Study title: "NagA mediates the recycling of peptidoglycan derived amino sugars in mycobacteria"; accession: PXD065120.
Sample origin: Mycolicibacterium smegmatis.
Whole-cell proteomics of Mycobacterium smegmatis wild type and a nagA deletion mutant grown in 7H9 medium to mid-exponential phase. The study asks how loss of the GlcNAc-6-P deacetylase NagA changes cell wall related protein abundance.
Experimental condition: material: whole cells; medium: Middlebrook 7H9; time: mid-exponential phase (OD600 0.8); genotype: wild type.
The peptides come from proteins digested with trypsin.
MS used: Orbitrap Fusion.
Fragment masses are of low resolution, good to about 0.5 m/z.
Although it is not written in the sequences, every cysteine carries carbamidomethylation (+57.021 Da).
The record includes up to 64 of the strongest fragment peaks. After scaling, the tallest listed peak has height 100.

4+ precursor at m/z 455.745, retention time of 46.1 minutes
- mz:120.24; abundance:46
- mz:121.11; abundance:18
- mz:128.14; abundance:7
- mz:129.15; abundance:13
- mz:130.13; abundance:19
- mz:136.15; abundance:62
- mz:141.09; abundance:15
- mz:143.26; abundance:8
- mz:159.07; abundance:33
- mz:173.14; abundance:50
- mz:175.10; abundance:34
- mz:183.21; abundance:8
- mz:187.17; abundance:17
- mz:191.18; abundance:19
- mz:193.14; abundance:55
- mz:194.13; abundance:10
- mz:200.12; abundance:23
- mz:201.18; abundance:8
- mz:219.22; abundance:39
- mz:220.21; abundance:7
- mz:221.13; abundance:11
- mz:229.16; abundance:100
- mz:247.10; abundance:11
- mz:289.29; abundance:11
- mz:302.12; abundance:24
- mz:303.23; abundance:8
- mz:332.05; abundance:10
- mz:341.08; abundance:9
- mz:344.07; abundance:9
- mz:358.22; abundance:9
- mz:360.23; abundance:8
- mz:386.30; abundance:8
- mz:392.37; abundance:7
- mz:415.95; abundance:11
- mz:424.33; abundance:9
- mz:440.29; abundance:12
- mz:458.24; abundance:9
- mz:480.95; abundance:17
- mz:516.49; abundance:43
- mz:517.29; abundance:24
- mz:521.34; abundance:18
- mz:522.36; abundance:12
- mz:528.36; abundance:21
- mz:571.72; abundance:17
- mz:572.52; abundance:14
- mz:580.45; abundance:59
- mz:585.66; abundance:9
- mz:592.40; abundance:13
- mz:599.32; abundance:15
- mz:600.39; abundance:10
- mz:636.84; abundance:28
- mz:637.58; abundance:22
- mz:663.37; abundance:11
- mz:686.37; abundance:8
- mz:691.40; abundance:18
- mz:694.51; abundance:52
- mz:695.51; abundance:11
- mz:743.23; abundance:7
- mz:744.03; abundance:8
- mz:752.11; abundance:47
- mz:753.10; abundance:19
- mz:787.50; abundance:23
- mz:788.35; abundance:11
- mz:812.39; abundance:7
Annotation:
immonium F: 120.24
y1: 175.10
a2: 219.22
b2-H2O or y4²⁺: 229.16
b2: 247.10
y3: 360.23
y8²⁺: 480.95
y9²⁺: 516.49
y10²⁺: 580.45
y11²⁺: 636.84
y6: 691.40
y12²⁺: 694.51
y13²⁺: 752.11
y14²⁺: 787.50
Assignment: VFADDLQALRPHPGQR
Estimated confidence: 99%
Modified residues: none
Chemical formula: C80H126N26O23
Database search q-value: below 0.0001
Protein: Histidine ammonia-lyase (hutH, A0QRN7)
Species: Mycolicibacterium smegmatis
Order not fixed by the main ion series: V1-F2, L9-R10, P11-P13, G14-Q15